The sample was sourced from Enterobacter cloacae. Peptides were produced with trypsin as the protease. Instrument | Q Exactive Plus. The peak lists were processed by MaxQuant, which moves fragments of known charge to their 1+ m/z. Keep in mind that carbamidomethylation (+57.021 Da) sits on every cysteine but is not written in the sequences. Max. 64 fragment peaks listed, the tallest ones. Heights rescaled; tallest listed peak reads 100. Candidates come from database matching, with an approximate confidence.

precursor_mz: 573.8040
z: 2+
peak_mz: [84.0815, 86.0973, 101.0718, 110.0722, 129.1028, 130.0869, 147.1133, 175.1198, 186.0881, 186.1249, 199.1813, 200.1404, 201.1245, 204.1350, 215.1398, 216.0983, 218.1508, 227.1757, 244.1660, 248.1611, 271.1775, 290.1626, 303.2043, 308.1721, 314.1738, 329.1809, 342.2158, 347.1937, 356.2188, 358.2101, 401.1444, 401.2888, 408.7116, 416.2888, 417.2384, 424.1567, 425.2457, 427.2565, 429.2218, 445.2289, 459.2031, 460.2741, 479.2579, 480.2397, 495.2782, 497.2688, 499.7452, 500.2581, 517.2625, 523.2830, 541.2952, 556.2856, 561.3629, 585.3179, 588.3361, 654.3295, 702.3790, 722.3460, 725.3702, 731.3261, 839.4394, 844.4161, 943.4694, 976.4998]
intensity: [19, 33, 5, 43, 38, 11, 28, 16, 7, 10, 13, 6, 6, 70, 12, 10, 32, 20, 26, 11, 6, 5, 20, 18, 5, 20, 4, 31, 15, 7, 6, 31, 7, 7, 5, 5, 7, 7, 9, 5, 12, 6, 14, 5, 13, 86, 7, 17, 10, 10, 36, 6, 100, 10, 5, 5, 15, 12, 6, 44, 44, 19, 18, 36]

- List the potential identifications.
  IGHHNGDIVGK [fairly confident] or IGHHNGDLVGK [doubtful]
The sequence fits with Ile and with Leu.

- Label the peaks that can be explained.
  - 204.1350: y2
- 731.3261: b7
- 839.4394: y8
- 110.0722: imm(H)
- 129.1028: y1-H2O
- 976.4998: y9
- 86.0973: imm(L/I)
- 147.1133: y1
- 303.2043: y3
- 84.0815: imm(K-NH3)
- 844.4161: b8
- 308.1721: b3
- 943.4694: b9
- 702.3790: y7
- 130.0869: y1-NH3
- 186.1249: y2-H2O
- 517.2625: y10^2
- 416.2888: y4
- 290.1626: b3-H2O
- 480.2397: y9-NH3^2
- 445.2289: b4
- 588.3361: y6
- 424.1567: int. HNGD
- 417.2384: a4

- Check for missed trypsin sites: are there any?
  Count: 0.